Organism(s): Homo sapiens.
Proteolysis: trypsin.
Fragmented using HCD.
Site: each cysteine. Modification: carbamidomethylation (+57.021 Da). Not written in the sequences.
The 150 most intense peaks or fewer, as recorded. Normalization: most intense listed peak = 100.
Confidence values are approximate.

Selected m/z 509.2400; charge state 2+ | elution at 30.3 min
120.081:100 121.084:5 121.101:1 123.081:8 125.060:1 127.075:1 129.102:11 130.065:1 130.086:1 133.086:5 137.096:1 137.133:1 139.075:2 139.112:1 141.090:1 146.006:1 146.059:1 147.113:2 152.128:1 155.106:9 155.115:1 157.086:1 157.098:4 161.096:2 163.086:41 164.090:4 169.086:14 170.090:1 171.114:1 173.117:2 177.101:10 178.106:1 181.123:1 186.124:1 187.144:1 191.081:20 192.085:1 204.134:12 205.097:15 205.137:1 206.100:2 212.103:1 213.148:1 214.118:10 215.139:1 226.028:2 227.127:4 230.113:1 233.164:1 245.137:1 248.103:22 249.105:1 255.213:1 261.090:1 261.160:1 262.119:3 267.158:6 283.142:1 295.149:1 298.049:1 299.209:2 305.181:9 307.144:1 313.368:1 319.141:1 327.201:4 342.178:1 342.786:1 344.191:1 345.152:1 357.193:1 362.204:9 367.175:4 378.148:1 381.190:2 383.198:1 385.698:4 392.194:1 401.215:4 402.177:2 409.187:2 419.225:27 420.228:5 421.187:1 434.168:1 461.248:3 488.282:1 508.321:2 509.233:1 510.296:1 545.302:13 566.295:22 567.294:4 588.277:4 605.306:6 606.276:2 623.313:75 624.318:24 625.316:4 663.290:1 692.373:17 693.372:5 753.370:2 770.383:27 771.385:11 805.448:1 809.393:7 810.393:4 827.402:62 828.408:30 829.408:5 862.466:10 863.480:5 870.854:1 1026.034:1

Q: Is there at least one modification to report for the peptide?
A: Yes - carbamylation on the N-terminus.

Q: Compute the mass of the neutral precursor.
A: Using (m/z − 1.00728) × 2, the mass is 1016.465 Da.

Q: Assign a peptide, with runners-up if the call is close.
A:
1. [Carbamyl]-FGFGFGGTGK (high, 90%)

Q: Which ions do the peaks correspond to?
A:
120.08  imm(F)
623.31  y7
827.40  y9
163.09  a1
828.41  y9 iso1
770.38  y8
419.23  y5
624.32  y7 iso1
248.10  b2
566.30  y6
191.08  b1
205.10  internal GF
204.13  y2
129.10  y1-H2O
771.39  y8 iso1
177.10  internal GF-CO
362.20  y4
305.18  y3
809.39  y9-H2O
605.31  y7-H2O
121.08  imm(F) iso1
829.41  y9 iso2
420.23  y5 iso1
625.32  y7 iso2
567.29  y6 iso1
401.22  y5-H2O
164.09  a1 iso1
810.39  y9-H2O iso1
367.18  a3
385.70  y8²⁺
262.12  internal GFG
409.19  internal GFGF
147.11  y1
206.10  internal GF iso1
249.11  b2 iso1
319.14  internal GFGG
130.09  y1-NH3
186.12  y2-H2O
344.19  y4-H2O
205.14  y2 iso1
192.09  b1 iso1
178.11  internal GF-CO iso1

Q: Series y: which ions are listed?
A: y1, y2, y3, y4, y5, y6, y7, y8 and y9.